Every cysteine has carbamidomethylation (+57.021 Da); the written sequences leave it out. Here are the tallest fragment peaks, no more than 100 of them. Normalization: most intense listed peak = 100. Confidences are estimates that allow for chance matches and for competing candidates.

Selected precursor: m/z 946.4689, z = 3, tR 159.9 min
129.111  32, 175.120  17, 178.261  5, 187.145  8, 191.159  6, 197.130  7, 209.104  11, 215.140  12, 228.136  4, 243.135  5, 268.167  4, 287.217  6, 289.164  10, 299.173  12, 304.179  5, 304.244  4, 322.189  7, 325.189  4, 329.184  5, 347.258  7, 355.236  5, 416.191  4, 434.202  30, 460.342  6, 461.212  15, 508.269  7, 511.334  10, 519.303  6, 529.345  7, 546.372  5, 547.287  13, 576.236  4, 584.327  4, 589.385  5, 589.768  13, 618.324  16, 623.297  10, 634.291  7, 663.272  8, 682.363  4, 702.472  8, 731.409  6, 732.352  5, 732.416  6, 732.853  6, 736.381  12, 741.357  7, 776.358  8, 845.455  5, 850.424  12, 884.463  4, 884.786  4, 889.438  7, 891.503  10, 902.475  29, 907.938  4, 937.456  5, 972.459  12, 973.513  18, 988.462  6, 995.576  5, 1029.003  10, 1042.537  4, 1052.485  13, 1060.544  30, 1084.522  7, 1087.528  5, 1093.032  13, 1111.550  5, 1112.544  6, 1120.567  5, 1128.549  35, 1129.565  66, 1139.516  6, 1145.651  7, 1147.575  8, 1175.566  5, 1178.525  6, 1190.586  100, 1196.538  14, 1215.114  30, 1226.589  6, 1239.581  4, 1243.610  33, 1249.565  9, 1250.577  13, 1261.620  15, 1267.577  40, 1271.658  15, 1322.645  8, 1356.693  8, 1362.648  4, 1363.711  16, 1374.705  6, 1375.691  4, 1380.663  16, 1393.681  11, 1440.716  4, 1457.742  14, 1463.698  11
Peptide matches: none found

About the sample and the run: organism=Rhizobium etli CFN 42. Recorded for this sample: strain: CFN42; material: bacteroids from root nodules; setting: symbiosis with Phaseolus vulgaris; time: 18 days post-inoculation. Protease used: trypsin. The spectra come from LTQ, and fragmentation was by HCD.